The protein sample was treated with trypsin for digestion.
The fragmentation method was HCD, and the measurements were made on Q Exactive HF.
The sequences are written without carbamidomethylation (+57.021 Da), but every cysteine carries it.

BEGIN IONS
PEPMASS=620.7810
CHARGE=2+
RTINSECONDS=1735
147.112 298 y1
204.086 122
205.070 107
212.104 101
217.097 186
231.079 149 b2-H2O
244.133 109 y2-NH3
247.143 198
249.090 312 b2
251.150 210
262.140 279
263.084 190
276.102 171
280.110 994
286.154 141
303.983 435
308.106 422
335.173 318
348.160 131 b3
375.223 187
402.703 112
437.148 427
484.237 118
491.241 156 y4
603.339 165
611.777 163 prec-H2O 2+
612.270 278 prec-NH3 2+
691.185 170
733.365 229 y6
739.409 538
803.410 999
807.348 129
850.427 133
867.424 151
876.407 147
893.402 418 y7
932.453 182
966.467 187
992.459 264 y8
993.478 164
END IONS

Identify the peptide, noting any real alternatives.
M[+15.9949]TVCLETENK
Reliability: 0.99

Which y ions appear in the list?
y1, y4, y6, y7 and y8.

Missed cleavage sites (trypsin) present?
No, none.

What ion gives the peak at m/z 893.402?
That's y7 at m/z 893.402, in other words the last 7 residues (CLETENK), charge 1+.